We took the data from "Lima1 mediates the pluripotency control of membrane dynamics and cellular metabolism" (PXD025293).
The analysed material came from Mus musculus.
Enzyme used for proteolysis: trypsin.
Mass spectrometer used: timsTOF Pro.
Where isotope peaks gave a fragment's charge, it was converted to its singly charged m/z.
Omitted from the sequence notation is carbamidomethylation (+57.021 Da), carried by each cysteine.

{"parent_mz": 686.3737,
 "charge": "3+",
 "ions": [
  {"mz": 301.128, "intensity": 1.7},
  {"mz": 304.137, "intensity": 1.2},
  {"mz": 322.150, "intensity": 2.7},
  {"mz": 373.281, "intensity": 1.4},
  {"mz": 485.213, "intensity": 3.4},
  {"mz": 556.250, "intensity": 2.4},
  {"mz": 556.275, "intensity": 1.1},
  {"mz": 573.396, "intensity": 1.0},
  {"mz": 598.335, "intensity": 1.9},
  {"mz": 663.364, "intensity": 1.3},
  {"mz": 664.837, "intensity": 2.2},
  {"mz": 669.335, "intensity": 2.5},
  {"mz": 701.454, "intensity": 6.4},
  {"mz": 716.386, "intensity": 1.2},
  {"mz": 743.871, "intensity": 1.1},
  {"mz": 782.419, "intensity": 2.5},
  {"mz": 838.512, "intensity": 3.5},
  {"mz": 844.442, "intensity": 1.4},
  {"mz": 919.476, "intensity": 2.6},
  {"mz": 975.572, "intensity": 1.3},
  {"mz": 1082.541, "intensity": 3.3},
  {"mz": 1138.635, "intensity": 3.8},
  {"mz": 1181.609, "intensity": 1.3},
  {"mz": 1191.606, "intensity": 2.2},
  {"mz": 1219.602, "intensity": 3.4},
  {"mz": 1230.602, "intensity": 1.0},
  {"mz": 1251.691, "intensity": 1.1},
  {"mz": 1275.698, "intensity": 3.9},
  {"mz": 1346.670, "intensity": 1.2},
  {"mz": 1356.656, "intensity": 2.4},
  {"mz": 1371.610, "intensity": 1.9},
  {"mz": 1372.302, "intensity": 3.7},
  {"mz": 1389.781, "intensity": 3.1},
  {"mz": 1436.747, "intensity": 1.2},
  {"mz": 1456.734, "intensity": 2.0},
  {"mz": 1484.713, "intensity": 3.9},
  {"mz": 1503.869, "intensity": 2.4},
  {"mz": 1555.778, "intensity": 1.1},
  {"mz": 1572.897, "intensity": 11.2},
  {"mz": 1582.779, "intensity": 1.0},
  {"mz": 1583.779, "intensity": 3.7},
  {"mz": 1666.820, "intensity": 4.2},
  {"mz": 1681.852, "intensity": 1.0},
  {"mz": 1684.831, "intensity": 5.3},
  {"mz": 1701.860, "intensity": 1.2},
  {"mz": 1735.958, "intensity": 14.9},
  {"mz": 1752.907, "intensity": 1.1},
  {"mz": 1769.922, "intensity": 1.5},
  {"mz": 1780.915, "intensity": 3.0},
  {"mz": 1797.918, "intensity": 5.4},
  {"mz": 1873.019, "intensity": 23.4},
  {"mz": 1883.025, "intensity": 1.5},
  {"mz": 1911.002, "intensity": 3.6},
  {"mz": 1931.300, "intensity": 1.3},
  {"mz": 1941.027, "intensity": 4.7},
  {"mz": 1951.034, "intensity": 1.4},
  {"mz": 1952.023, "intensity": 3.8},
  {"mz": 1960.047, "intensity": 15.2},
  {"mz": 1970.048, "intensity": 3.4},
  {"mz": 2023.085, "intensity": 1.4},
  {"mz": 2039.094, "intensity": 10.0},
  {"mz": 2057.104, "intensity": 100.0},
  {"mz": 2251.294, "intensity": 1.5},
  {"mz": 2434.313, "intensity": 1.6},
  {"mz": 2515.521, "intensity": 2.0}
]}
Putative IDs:
1. PSHYALLHYHHGAVTLLK [99%]
Modifications: none; Error: -0.7 ppm; Share of listed intensity explained: 78%; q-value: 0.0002; Protein: ER membrane protein complex subunit 1 (Emc1, Q8C7X2); Position in protein: 298-315; Species: Mus musculus; Measured neutral mass: 2056.099 Da; Order not shown by the fragments: G12-A13
Fragment annotation: 301.128 int. HY, 304.137 b3-H2O, 322.150 b3, 373.281 y3, 485.213 b4, 556.250 b5, 573.396 y5, 669.335 b6, 701.454 y7, 782.419 b7, 838.512 y8, 919.476 b8, 975.572 y9, 1082.541 b9, 1138.635 y10, 1191.606 a10, 1219.602 b10, 1275.698 y11, 1356.656 b11, 1484.713 b13, 1555.778 a14, 1572.897 y14, 1583.779 b14, 1666.820 b15-H2O, 1684.831 b15, 1735.958 y15, 1769.922 a16, 1797.918 b16, 1873.019 y16, 1911.002 b17, 1960.047 y17, 2057.104 prec